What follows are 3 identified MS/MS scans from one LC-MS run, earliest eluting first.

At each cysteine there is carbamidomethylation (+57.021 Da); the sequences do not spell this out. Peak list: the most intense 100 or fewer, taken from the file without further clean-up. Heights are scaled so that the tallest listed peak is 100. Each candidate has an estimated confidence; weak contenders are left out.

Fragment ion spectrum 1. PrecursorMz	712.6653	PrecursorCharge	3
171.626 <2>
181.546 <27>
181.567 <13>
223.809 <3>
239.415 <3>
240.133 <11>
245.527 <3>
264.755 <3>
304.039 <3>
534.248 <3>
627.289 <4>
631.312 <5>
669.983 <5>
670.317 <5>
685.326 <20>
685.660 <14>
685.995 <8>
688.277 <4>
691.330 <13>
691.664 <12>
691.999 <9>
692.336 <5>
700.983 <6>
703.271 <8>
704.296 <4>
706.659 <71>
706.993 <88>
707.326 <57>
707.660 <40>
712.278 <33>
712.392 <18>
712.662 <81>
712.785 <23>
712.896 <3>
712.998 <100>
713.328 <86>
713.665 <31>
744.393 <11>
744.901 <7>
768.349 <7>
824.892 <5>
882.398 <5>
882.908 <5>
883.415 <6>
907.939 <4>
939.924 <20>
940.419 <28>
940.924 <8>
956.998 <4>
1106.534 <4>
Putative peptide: EKDDIQRAECM(ox)LQQAER
Estimated confidence: 90%
Competing matches: n/a
Elemental formula: C84H142N28O33S2; Explained intensity: 75%; Stretches of unproven order: E1-K2, Q6-M11, Q13-R17
Peaks accounted for: y5 (631.312) | y6 +L (744.393) | y12++ (768.349) | y13++ +I (824.892) | y14++ +D (882.398) | y15++ +D (939.924) | b2-H2O (240.133) | b9-H2O++ (534.248) | b11-NH3++ (688.277) | precursor-CH4SO+++ (691.330) | precursor-H2O+++ (706.659) | precursor+++ (712.662) | precursor-CH4SO+++ iso1 (691.664) | precursor-CH4SO+++ iso2 (691.999) | precursor-CH4SO+++ iso3 (692.336) | precursor-H2O+++ iso1 (706.993) | precursor-H2O+++ iso2 (707.326) | precursor-H2O+++ iso3 (707.660) | precursor+++ iso1 (712.998) | precursor+++ iso2 (713.328) | precursor+++ iso3 (713.665) | y15++ iso1 (940.419) | y15++ iso2 (940.924)

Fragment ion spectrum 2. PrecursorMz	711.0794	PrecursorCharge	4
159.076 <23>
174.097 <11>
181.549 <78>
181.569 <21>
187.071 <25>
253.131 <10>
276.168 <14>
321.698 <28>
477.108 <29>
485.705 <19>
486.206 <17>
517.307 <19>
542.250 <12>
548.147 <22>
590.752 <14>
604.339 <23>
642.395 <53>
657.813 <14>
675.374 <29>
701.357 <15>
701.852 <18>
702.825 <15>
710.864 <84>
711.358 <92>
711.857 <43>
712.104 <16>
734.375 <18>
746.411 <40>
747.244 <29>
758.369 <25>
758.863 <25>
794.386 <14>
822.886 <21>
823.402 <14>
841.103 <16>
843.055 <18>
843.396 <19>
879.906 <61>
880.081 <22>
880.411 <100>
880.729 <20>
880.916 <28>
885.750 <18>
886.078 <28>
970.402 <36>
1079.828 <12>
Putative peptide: DAQM(ox)VHSNALNEDTQDELGDPRLEK
Estimated confidence: 90%
Competing matches: n/a
Elemental formula: C115H185N35O47S; Explained intensity: 42%; Stretches of unproven order: D1-A2, M4-A9, D13-D20, P21-K25
Peaks accounted for: y5 (642.395) | y5++ (321.698) | y13++ (758.369) | y14++ +E (822.886) | y15++ +N (879.906) | y22+++ (843.055) | y23+++ +Q (885.750) | b2 +DA (187.071) | b9 (970.402) | b9++ (485.705) | b10++ +L (542.250) | b11-NH3++ (590.752) | a2 (159.076) | b9++ iso1 (486.206) | y22+++ iso1 (843.396) | y15++ iso1 (880.411) | y15++ iso2 (880.916) | y23+++ iso1 (886.078)

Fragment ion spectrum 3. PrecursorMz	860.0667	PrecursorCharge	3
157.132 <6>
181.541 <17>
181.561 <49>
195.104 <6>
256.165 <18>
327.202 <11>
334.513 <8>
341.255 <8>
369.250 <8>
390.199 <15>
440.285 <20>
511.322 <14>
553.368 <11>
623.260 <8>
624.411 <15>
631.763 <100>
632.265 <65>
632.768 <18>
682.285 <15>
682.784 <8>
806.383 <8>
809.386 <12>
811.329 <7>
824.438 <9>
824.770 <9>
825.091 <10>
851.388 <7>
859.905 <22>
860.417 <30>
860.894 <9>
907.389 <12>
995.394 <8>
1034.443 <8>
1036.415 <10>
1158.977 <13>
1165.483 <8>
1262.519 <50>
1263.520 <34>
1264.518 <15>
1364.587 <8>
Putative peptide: LAALALASSENSSTPEECEEVNEK
Estimated confidence: 90%
Competing matches: n/a
Elemental formula: C105H172N28O45S; Explained intensity: 64%; Stretches of unproven order: L1-A3, S8-S13, C18-V21, N22-K24
Peaks accounted for: y3 +NEK (390.199) | y7 (907.389) | y8 +E (1036.415) | y9 +E (1165.483) | y10 +P (1262.519) | y10++ (631.763) | y11++ +T (682.285) | b3 +LAA (256.165) | b4 +L (369.250) | b5 +A (440.285) | b6 +L (553.368) | b7 +A (624.411) | y10-NH3++ (623.260) | a2 (157.132) | a4 (341.255) | internal AALA (327.202) | y10++ iso1 (632.265) | y10++ iso2 (632.768) | y11++ iso1 (682.784) | y10 iso1 (1263.520) | y10 iso2 (1264.518)

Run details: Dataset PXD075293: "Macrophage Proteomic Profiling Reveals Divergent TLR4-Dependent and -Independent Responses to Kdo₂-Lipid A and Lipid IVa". The sample under study is from Mus musculus. Immortalized mouse bone-marrow-derived macrophages were stimulated with hexa-acylated Kdo2-lipid A or tetra-acylated lipid IVa extracellularly, by transfection, or by Pam3CSK4 priming followed by transfection (non-canonical inflammasome stimulation), and profiled by label-free proteomics. These runs are a pilot comparing acyloxyacyl hydrolase (AOAH) knockout and wild-type macrophages under double stimulation with Kdo2-lipid A. Digested with trypsin. Which instrument and fragmentation? LTQ Orbitrap Elite and HCD.